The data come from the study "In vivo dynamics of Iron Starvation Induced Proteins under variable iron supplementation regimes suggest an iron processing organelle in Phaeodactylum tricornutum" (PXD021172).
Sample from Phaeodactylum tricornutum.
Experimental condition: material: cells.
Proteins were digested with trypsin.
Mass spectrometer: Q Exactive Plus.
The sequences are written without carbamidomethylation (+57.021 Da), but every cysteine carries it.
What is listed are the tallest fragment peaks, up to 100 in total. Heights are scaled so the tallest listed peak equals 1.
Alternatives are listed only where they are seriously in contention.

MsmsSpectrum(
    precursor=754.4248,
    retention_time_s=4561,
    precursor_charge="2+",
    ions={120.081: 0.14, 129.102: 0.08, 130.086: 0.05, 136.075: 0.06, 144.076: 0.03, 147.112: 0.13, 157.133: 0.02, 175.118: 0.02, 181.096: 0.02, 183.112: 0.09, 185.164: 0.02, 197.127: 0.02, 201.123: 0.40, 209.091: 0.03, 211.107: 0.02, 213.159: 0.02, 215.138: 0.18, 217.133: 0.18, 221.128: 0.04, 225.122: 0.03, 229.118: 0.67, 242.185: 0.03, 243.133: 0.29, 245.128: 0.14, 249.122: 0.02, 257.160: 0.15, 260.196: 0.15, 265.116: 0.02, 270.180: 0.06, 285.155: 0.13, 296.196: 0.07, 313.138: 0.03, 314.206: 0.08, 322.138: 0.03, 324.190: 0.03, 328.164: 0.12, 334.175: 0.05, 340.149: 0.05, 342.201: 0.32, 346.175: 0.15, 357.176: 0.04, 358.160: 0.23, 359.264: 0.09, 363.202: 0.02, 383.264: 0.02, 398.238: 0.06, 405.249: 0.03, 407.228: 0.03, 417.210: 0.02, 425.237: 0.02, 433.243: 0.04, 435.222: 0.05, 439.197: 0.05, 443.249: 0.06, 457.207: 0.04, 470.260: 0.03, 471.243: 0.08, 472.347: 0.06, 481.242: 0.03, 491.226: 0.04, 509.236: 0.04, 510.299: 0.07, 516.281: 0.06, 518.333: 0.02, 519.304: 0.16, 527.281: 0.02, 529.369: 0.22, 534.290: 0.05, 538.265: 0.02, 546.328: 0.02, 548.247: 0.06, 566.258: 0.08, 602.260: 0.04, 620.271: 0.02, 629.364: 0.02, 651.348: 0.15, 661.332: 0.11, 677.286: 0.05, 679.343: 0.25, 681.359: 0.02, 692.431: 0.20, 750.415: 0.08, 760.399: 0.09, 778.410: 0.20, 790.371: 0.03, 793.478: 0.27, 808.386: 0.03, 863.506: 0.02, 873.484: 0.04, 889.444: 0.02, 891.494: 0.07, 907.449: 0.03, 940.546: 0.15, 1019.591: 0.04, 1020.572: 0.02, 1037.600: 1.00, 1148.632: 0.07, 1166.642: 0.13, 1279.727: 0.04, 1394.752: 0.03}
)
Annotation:
147.112 y1+ +K
260.196 y2+ +L
359.264 y3+ +V
472.347 y4+ +L
529.369 y5+ +G
692.431 y6+ +Y
793.478 y7+ +T
940.546 y8+ +F
1037.600 y9+ +P
519.304 y9++
1166.642 y10+ +E
1279.727 y11+ +I
1394.752 y12+ +D
229.118 b2+ +LD
342.201 b3+ +I
471.243 b4+ +E
129.102 y1-H2O+
130.086 y1-NH3+
242.185 y2-H2O+
1019.591 y9-H2O+
1020.572 y9-NH3+
510.299 y9-H2O++
1148.632 y10-H2O+
211.107 b2-H2O+
324.190 b3-H2O+
201.123 a2+
314.206 a3+
443.249 a4+
185.164 internal LV-CO
213.159 internal LV
215.138 internal IE-CO
217.133 internal PF-CO
221.128 internal FT-CO
225.122 internal IE-H2O
243.133 internal IE
245.128 internal PF
249.122 internal FT
265.116 internal TY
270.180 internal GLV
322.138 internal TYG
328.164 internal PFT-H2O
334.175 internal YGL
340.149 internal DIE-H2O
346.175 internal PFT
358.160 internal DIE
383.264 internal GLVL
433.243 internal YGLV
435.222 internal TYGL
509.236 internal PFTY
566.258 internal PFTYG
679.343 internal PFTYGL
120.081 F immonium
136.075 Y immonium
Candidate: LDIEPFTYGLVLK [confident]
Modifications: none
Chemical formula: C73H114N14O20
Monoisotopic mass: 1506.8334 Da
Error: +1.1 ppm
Cleavages seen: 12 of 12
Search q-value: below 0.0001
Protein: Large ribosomal subunit protein uL10-like insertion domain-containing protein (PTTT1_LOCUS16988, A0A8J9X1H6)
Position in protein: 178-190
Species: Phaeodactylum tricornutum
Order not fixed by the main ion series: none